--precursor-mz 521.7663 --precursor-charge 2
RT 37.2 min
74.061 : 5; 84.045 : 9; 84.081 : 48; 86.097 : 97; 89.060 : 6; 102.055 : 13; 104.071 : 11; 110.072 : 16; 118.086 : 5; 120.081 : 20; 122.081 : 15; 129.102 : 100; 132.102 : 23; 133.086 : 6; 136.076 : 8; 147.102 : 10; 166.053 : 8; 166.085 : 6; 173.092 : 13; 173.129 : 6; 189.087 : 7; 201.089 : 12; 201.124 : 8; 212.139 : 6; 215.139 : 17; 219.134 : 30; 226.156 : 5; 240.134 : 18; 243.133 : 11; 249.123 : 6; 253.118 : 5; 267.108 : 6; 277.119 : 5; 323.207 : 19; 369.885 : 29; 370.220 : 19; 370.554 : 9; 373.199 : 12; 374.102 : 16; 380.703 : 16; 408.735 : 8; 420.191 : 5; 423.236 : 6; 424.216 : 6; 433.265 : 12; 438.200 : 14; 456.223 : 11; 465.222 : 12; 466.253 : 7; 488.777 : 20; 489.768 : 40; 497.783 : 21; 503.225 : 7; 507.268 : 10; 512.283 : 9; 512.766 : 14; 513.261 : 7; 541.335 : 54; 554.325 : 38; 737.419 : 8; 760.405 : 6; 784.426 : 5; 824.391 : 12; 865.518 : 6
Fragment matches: 132.10 -> y1 +L, 219.13 -> y2 +S, 541.34 -> y5 +PPK, 408.74 -> y7++ +M(+15.99)K, 466.25 -> y8++ +D, 374.10 -> b3 +(-17.03)-QDM(+15.99), 824.39 -> b7, 456.22 -> b8++ +S, 201.12 -> y2-H2O, 438.20 -> b4-CH4SO, 760.41 -> b7-CH4SO, 84.05 -> a1, 489.77 -> p-CH4SO++, 512.77 -> p-H2O++, 323.21 -> internal KPP, 84.08 -> imm. K-NH3, 86.10 -> imm. L/I
Interpretation: (-17.03)-QDM(+15.99)KPPKSL
Assignment confidence: 0.99
Other candidates: none found
Modifications: cyclisation to pyroglutamate on the N-terminus and oxidation on M3
Monoisotopic mass: 1041.5165 Da
Precursor error: +1.5 ppm
Bonds covered: 6 of 8
Protein: DNA replication complex GINS protein PSF1 (GINS1, Q14691)
Protein's organism: Homo sapiens
Precursor neutral mass: 1041.518 Da
Order not fixed by the main ion series: P5-K7

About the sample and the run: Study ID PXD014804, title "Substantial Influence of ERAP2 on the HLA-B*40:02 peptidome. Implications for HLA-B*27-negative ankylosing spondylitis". Species: Homo sapiens. Sample conditions: strain: HMy2.C1R transfected with HLA-B*40:02; material: B lymphoblastoid cells; extract: HLA class I-bound peptides (W6/32 immunoaffinity, acid elution). No protease was added before measurement. MS instrument: Q Exactive | fragmentation: HCD.